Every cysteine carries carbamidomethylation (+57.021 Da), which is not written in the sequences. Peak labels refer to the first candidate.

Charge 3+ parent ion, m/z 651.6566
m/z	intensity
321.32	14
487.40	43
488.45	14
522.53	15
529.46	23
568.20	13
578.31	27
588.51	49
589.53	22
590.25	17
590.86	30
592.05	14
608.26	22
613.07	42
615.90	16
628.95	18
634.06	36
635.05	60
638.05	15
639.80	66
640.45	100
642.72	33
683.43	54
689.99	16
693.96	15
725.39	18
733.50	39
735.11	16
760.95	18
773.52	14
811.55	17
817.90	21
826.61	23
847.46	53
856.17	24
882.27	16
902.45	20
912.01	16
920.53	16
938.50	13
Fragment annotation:
y4: 487.40
y5 +T: 588.51
y7 +NA: 773.52
y8 +E: 902.45
y14++: 856.17
y15++ +E: 920.53
b5: 608.26
b9++: 590.86
b11++ +NA: 683.43
b5-H2O: 590.25
y4 M+1: 488.45
y5 M+1: 589.53
ID: IEDIHQWEENATAQIR
Reliability: 0.90
Modified residues: none
Calculated mass: 1951.9388 Da
Share of listed intensity explained: 30%
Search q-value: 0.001

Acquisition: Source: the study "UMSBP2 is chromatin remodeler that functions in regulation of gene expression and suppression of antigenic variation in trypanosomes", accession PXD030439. The sample originates from Trypanosoma brucei. Experimental condition: material: cell lysate; treatment: affinity pull-down with TbUMSBP2 bait; extract: high-salt eluate, SDS-PAGE gel band, tryptic digest. The protein sample was treated with trypsin for digestion. Measured on LTQ Orbitrap (CID). Fragment tolerance: 0.5 m/z.